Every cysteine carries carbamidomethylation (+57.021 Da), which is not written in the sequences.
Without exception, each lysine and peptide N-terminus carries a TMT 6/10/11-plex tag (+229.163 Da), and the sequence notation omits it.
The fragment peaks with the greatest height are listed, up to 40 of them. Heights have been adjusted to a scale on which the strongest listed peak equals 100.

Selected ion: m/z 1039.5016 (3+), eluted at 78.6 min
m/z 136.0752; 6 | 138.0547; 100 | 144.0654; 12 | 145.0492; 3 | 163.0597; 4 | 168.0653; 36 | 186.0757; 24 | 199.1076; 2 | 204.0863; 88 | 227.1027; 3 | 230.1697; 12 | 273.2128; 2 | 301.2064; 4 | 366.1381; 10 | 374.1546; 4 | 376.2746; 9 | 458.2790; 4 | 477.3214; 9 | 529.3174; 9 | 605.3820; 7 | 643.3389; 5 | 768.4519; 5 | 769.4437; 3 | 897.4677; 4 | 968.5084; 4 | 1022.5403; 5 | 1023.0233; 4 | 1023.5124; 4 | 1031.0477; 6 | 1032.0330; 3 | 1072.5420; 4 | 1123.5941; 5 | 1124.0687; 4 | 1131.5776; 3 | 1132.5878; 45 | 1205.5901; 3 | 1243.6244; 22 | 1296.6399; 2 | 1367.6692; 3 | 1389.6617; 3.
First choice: ALDNSSLYAEYQTK plus an N-glycan near 1054 Da; its composition is open, taking the precursor as the M+1 isotope peak - probable, 90%
Assignments:
- y1, 376.2746
- y2, 477.3214
- y3, 605.3820
- y4, 768.4519
- y6, 968.5084
- y7, 1131.5776
- b1, 301.2064
- b3, 529.3174
- a1, 273.2128
- HexNAc fragment oxonium, 138.0547
- HexNAc fragment oxonium, 144.0654
- HexNAc-2H2O oxonium, 168.0653
- HexNAc-H2O oxonium, 186.0757
- HexNAc oxonium, 204.0863
- HexHexNAc oxonium, 366.1381
- Y0 2+, 1031.0477
- Y1 2+, 1132.5878
- imm. Y, 136.0752
- tag ion, 230.1697

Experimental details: Sample source (organism): Equus caballus. Sample conditions: material: saliva; mixed conditions: acute abdominal disease and healthy horses with pooled internal standard. Enzymatic digestion was performed using trypsin. Mass spectrometer: Q Exactive Plus.